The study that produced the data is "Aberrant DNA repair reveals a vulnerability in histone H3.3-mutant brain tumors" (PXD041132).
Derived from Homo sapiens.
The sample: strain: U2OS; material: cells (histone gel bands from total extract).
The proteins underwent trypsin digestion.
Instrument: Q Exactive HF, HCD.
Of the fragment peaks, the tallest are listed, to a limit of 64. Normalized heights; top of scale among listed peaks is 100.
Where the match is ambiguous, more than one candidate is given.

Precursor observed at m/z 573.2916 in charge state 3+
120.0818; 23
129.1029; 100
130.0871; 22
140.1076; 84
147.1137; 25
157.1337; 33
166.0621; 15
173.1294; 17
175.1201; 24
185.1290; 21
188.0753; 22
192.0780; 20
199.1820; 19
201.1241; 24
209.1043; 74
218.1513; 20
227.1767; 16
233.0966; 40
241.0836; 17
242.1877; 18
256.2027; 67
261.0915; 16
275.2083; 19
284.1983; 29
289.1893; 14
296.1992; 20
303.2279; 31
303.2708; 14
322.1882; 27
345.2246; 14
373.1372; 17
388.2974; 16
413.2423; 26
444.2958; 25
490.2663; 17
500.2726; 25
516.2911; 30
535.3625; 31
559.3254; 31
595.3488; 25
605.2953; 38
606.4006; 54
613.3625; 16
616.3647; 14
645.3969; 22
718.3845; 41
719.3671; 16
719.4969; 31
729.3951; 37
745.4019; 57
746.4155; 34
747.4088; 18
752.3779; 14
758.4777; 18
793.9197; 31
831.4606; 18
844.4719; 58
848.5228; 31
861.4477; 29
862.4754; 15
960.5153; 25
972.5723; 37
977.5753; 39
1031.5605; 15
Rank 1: MEDEQLKVWDVIGR (confident)
Modifications: none
Calculated monoisotopic mass: 1716.8505 Da
Intensity explained: 21%
Backbone bonds with an ion: 9 of 13
Source protein: Copper chaperone for superoxide dismutase (CCS, O14618)
Location: 183-196
Precursor neutral mass: 1716.853 Da
Order not shown by the fragments: D3-L6, I12-G13
Fragment assignments:
120.0818; 23 "none"
129.1029; 100 "none"
130.0871; 22 "none"
140.1076; 84 "none"
147.1137; 25 "none"
157.1337; 33 "none"
166.0621; 15 "none"
173.1294; 17 "none"
175.1201; 24 "y1"
185.1290; 21 "none"
188.0753; 22 "none"
192.0780; 20 "none"
199.1820; 19 "none"
201.1241; 24 "none"
209.1043; 74 "none"
218.1513; 20 "none"
227.1767; 16 "none"
233.0966; 40 "a2"
241.0836; 17 "none"
242.1877; 18 "none"
256.2027; 67 "none"
261.0915; 16 "b2"
275.2083; 19 "none"
284.1983; 29 "none"
289.1893; 14 "none"
296.1992; 20 "none"
303.2279; 31 "none"
303.2708; 14 "none"
322.1882; 27 "none"
345.2246; 14 "y3"
373.1372; 17 "internal-DEQ"
388.2974; 16 "none"
413.2423; 26 "none"
444.2958; 25 "y4"
490.2663; 17 "none"
500.2726; 25 "none"
516.2911; 30 "none"
535.3625; 31 "none"
559.3254; 31 "y5"
595.3488; 25 "none"
605.2953; 38 "none"
606.4006; 54 "none"
613.3625; 16 "none"
616.3647; 14 "none"
645.3969; 22 "none"
718.3845; 41 "none"
719.3671; 16 "none"
719.4969; 31 "none"
729.3951; 37 "y12++"
745.4019; 57 "y6"
746.4155; 34 "none"
747.4088; 18 "none"
752.3779; 14 "none"
758.4777; 18 "none"
793.9197; 31 "y13++"
831.4606; 18 "none"
844.4719; 58 "y7"
848.5228; 31 "none"
861.4477; 29 "none"
862.4754; 15 "none"
960.5153; 25 "none"
972.5723; 37 "y8"
977.5753; 39 "none"
1031.5605; 15 "none"